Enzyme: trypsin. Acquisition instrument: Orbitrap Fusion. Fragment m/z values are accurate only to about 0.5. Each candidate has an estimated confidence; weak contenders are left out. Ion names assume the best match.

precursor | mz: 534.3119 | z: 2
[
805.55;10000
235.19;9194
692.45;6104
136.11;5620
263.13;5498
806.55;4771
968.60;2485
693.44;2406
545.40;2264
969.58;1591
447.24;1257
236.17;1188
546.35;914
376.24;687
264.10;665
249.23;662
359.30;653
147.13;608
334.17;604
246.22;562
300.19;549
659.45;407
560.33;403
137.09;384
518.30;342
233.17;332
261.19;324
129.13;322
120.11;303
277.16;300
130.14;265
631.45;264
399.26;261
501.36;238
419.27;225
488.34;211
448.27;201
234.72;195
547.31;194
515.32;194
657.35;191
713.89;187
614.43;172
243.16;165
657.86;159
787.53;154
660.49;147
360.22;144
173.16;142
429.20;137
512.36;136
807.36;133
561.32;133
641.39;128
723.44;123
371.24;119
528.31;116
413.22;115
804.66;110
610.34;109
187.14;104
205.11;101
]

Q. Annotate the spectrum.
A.
147.13: y1
246.22: y2
359.30: y3
488.34: y4
545.40: y5
692.45: y6
805.55: y7
968.60: y8
263.13: b2
376.24: b3
129.13: y1-H2O
235.19: a2
120.11: imm(F)
136.11: imm(Y)
360.22: y3 13C
546.35: y5 13C
693.44: y6 13C
806.55: y7 13C
969.58: y8 13C

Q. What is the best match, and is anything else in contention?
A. VYLFGELVK, probability 0.99

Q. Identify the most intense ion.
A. m/z 805.55 is identified as y7, representing the last 7 residues (LFGELVK), charge 1+.